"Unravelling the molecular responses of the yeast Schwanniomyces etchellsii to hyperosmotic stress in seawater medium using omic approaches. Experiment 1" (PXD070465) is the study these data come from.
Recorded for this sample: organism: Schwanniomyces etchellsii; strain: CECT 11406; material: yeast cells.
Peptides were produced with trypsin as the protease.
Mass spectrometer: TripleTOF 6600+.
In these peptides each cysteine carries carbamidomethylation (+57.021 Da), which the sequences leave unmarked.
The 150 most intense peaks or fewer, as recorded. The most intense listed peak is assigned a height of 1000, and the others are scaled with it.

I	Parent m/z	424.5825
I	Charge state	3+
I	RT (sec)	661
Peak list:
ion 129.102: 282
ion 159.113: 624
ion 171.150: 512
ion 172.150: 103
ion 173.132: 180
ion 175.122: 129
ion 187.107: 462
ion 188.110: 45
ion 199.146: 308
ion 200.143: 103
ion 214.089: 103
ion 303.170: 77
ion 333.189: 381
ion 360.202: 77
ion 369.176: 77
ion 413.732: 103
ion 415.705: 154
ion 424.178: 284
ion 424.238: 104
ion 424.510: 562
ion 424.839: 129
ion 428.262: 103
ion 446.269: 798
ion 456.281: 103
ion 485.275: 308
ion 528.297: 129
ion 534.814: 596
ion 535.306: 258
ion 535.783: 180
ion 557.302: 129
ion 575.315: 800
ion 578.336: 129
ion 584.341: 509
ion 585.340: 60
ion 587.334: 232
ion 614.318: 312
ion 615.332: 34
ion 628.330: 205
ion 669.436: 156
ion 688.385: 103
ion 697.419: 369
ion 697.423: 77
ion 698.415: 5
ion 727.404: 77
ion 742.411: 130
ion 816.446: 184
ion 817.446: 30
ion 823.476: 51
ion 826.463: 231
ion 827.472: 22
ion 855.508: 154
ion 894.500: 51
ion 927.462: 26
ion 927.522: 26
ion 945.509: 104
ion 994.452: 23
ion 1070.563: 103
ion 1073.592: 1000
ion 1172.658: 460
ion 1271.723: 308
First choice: VVKEQIELSAR
Chance of being right: 99%
Chemical formula: C55H98N16O18
Calculated monoisotopic mass: 1270.7245 Da
Mass error: +0.9 ppm
Share of listed intensity explained: 49%
Backbone bonds with an ion: 9 of 10
Order not shown by the fragments: S9-A10
Peaks accounted for:
- a(2), 171.150
- y(1), 175.122
- b(2), 199.146
- y(3), 333.189
- b(7)(2+), 413.732
- y(4)-18, 428.262
- y(4), 446.269
- b(4), 456.281
- y(9)-18(2+), 528.297
- y(5)-18, 557.302
- y(5), 575.315
- b(5), 584.341
- b(5)+i, 585.340
- y(6), 688.385
- b(6), 697.423
- y(7), 816.446
- y(7)+i, 817.446
- b(7), 826.463
- b(7)+i, 827.472
- y(8), 945.509
- y(9), 1073.592
- y(10), 1172.658
- parent, 1271.723